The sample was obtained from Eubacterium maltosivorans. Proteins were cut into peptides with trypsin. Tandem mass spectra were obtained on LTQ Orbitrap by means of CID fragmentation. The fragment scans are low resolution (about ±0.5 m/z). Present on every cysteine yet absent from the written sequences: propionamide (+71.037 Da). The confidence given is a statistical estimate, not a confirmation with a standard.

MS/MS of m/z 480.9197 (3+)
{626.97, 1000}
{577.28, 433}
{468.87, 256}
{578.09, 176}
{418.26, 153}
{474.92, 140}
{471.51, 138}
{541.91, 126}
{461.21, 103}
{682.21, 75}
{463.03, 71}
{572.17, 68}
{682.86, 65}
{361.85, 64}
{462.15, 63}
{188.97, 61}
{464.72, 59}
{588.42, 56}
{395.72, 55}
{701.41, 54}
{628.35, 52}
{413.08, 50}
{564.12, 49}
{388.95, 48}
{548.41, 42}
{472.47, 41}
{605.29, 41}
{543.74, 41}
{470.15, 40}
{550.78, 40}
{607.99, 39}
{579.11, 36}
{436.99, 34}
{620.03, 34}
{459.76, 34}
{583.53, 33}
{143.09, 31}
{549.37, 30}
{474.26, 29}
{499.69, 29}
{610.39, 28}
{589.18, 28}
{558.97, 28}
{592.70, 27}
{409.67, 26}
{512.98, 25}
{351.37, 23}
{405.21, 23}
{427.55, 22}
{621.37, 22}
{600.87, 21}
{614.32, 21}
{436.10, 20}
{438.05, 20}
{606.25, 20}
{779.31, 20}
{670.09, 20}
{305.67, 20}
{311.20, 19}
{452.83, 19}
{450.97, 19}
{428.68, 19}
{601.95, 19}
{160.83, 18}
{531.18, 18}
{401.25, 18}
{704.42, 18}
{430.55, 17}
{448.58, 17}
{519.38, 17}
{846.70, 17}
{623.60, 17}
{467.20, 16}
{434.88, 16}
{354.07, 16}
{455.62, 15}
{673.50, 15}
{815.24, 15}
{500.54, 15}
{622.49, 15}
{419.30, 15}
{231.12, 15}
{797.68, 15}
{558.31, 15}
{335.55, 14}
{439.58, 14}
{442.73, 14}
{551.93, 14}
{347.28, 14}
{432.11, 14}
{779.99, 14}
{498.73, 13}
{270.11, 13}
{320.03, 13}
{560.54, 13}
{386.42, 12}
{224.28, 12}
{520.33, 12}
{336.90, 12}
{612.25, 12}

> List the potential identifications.
STVAFPHLPENTK [highly likely]

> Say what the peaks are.
701.41 y6 | 541.91 y9^2+ +FPH | 577.28 y10^2+ +A | 626.97 y11^2+ +V | 188.97 b2 +ST | 418.26 b8-H2O^2+ or y11^3+ | 474.92 precursor-H2O^3+

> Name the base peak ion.
Peak m/z 626.97 -> y11^2+: the last 11 residues (VAFPHLPENTK), charge 2+.

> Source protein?
3-isopropylmalate dehydratase large subunit (leuC, A0A4P9C8D6), residues 270 to 282.

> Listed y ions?
y6, y9, y10 and y11.